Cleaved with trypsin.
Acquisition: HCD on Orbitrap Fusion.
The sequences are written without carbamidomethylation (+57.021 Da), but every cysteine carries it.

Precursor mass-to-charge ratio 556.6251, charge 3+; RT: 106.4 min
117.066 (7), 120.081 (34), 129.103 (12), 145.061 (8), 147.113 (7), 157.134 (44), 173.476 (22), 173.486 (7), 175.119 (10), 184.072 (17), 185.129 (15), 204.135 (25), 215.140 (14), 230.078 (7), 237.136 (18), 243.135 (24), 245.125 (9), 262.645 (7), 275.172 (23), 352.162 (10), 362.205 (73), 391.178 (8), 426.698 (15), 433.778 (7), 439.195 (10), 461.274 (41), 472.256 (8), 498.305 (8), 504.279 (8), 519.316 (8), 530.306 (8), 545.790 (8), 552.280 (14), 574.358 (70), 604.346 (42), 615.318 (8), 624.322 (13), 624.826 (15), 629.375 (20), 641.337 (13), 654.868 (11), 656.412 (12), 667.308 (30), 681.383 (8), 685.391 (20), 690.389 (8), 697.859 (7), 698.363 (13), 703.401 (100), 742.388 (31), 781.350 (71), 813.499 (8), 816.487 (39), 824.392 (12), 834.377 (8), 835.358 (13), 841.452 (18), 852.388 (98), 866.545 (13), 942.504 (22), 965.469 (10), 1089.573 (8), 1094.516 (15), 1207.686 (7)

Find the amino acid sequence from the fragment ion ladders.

Precursor record: m/z 556.6251 | charge 3+ | neutral mass 1666.853 Da.

y series, C-terminal residue first, counted from water plus a proton (19.018):
y1 147.113: +128.095 = K
y2 204.135: +57.022 = G
y3 275.172: +71.037 = A
y4 362.205: +87.033 = S
y5 461.274: +99.069 = V
y6 574.358: +113.084 = L/I
y7 703.401: +129.043 = E
y8 816.487: +113.086 = L/I
Gap from the last y ion to MH+: 851.37 = an open gap

b ions, from the N-terminus, starting at a proton (1.007):
b2 237.136: +236.129 = a gap that may be H + V (this step gives no order)
b3 352.162: +115.026 = D
b4 439.195: +87.033 = S
b5 552.280: +113.085 = L/I
b6 667.308: +115.028 = D
b7 781.350: +114.042 = N
b8 852.388: +71.038 = A
b9 965.469: +113.081 = L/I
b10 1094.516: +129.047 = E

Putting the steps together: <236.129>DSLDNALELVSAGK. This is not a full sequence. L is written for L/I.

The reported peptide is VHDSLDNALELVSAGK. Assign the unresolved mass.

The gap of 236.129 is VH, calculated 236.127.
Peptide mass: 1666.853 Da (calculated).

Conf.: 0.99
What each peak is: y7 at 703.401, b8 at 852.388, y4 at 362.205, b7 at 781.350, y6 at 574.358, int(AL-28) at 157.134, y5 at 461.274, y8 at 816.487, b6 at 667.308, y2 at 204.135, int(LE) at 243.135, y3 at 275.172, y7-18 at 685.391, b2 at 237.136, int(AL) at 185.129, b10 at 1094.516, b8^2+ at 426.698, int(LE-28) at 215.140, b5 at 552.280, b8-17 at 835.358, y1-18 at 129.103, a8 at 824.392, b3 at 352.162, b4 at 439.195, b9 at 965.469, b8-18 at 834.377, b7^2+ at 391.178, y1 at 147.113, int(DN) at 230.078
Probably mixed in: GSGAFGTFTVTHDITR, 3+, precursor 556.28. Ions: b2 at 145.061, y1 at 175.119, y4 at 504.279, y5 at 641.337, y6 at 742.388, y7 at 841.452, y8 at 942.504, y9 at 1089.573